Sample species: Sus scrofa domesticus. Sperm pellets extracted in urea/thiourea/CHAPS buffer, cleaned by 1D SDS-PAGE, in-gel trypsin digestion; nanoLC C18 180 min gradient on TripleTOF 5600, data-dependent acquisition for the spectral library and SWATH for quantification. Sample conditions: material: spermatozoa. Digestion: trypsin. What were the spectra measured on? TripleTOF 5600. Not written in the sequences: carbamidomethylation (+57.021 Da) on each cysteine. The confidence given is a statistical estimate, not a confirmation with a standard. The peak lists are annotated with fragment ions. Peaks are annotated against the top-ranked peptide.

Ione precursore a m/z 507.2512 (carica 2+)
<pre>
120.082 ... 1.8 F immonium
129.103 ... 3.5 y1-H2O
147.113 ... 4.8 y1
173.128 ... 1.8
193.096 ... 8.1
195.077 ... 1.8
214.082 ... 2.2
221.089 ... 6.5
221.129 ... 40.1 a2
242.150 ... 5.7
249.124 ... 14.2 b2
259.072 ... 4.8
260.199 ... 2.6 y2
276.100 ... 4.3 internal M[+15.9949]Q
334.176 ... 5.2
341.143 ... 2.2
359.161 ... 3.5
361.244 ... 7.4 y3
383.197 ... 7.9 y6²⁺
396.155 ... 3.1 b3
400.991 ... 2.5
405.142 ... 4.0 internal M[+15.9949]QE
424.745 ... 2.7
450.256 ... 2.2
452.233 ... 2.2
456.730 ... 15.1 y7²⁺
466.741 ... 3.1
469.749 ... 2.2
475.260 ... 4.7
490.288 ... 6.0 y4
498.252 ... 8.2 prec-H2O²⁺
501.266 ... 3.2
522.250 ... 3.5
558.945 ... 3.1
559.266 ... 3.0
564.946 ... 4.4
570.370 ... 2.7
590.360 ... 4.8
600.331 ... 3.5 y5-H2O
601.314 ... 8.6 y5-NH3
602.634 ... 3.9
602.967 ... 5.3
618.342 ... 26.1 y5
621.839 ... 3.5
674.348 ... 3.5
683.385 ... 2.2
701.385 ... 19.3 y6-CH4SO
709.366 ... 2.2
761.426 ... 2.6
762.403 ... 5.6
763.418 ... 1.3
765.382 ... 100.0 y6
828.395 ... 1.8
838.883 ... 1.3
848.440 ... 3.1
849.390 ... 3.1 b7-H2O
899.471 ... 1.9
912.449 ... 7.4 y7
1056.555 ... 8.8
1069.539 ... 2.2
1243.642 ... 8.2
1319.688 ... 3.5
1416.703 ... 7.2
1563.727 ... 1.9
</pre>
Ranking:
* TFM[+15.9949]QETLK (confidence 0.99)
Calculated mass: 1012.4899 Da | Mass error: -2.1 ppm | Matched intensity: 65% | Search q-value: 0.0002 | Protein's organism: Sus scrofa | Observed mass: 1012.488 Da | Order taken from the database: none